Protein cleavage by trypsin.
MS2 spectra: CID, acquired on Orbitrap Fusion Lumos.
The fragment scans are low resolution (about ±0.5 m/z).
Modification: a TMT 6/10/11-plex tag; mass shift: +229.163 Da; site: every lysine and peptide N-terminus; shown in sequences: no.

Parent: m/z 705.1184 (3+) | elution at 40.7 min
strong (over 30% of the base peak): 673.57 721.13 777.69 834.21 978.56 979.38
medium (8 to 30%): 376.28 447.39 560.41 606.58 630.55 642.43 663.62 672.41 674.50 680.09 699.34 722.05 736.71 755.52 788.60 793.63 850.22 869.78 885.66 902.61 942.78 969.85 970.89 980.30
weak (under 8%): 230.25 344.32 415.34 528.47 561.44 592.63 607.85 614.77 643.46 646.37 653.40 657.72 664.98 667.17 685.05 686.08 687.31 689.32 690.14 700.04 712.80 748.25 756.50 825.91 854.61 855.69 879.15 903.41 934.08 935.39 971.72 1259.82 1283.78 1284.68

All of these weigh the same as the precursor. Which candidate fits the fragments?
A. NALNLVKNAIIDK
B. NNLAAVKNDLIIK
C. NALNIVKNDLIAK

Answer: C, NALNIVKNDLIAK.

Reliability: 99%
Assigned peaks:
344.32: b1+
376.28: y1+
415.34: b2+
447.39: y2+
528.47: b3+
560.41: y3+
561.44: y3+ isotope
606.58: b7++
630.55: y7++
642.43: b4+
643.46: b4+ isotope
663.62: b8++
673.57: y4+
674.50: y4+ isotope
680.09: y8++
699.34: parent-H2O+++
721.13: b9++
736.71: y9++
755.52: b5+
756.50: b5+ isotope
777.69: b10++
788.60: y5+
793.63: y10++
834.21: b11++
850.22: y11++
854.61: b6+
869.78: b12++
885.66: y12++
902.61: y6+
903.41: y6+ isotope
1259.82: y7+